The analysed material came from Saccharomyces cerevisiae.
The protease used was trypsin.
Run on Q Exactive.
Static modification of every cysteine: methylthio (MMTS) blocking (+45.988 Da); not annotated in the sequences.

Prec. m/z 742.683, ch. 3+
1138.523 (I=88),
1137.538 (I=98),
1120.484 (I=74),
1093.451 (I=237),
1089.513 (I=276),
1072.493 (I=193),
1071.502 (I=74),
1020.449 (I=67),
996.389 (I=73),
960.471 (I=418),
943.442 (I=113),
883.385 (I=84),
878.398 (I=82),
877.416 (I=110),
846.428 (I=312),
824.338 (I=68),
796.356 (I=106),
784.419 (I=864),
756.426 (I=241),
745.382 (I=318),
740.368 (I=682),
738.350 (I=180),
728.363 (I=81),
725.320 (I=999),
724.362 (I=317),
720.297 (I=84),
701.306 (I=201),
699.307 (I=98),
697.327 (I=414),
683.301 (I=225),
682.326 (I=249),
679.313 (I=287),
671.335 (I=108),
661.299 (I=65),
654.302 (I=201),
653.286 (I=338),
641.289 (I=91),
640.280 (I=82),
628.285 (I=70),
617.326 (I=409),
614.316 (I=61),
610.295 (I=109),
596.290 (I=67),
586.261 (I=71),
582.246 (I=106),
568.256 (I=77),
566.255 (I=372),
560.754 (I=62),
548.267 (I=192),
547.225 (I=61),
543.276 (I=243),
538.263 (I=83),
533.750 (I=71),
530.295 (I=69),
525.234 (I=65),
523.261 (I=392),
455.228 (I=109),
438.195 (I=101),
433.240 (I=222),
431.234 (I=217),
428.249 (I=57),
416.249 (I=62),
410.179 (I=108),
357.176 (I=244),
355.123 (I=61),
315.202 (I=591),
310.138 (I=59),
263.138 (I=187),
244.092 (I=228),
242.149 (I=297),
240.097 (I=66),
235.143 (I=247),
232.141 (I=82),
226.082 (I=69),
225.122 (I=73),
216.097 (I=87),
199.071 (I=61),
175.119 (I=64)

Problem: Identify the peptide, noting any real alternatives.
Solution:
1. SNAHLSSPTNGAENTQSNTPAK (confidence 0.99)

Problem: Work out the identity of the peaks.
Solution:
y3: 315.202
y9: 960.471
b7: 697.327
y6: 617.326
b5: 523.261
y7: 745.382
y8: 846.428
b7-H2O: 679.313
y10: 1089.513
y10-NH3: 1072.493
y9-NH3: 943.442
b9-H2O: 877.416
b6: 610.295
b4: 410.179
b16-H2O²⁺: 796.356
b12: 1137.538
b9-NH3: 878.398
y7-NH3: 728.363
y10-H2O: 1071.502
b12-NH3: 1120.484
b11²⁺: 533.750
y5: 530.295
b11-NH3²⁺: 525.234
b12-NH3²⁺: 560.754
y4: 416.249

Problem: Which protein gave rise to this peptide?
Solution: ULP1-interacting protein 3 (UIP3, P39547), residues 167 to 188.

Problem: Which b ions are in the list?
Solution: b4, b5, b6, b7, b11 and b12.

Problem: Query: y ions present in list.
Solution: y3, y4, y5, y6, y7, y8, y9 and y10.

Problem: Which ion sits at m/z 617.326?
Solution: The peak at m/z 617.326 belongs to y6, i.e. the last 6 residues (SNTPAK), charge 1+.